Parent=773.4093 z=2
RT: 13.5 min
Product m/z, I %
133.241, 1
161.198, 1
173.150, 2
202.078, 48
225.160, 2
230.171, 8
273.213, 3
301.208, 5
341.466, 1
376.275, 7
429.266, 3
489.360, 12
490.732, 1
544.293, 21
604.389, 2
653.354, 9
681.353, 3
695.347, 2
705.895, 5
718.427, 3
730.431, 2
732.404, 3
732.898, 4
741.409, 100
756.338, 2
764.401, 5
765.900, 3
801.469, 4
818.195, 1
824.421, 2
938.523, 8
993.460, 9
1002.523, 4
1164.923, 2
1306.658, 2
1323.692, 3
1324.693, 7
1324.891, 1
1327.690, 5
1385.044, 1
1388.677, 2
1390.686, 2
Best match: [TMT6plex]-AQDHM[Oxidation]NDLK[TMT6plex]
Probability correct: 99%
Close rivals: none found
Elemental formula: C59[13C]8H110N16[15N]2O21S | Calculated monoisotopic mass: 1544.8023 Da | Explained intensity: 65% | Cleavages seen: 8 of 8 | Protein match: NH(3)-dependent NAD(+) synthetase (nadE, A0A411DJC9) | Measured neutral mass: 1544.804 Da
Fragment annotation: whole tag at 230.171, a1 at 273.213, b1 at 301.208, y1 at 376.275, b2 at 429.266, y2 at 489.360, b3 at 544.293, y3 at 604.389, a4 at 653.354, b4 at 681.353, y4 at 718.427, p-CH4SO^2 at 741.409, p-H2O^2 at 764.401, y5-CH4SO at 801.469, y6-CH4SO at 938.523, b7-CH4SO at 993.460, y6 at 1002.523

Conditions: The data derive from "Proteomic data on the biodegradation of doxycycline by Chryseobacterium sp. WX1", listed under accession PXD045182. The sample comes from Chryseobacterium sp. P567. Cleavage enzyme: trypsin. Spectra from Orbitrap Exploris 480, fragmentation method HCD.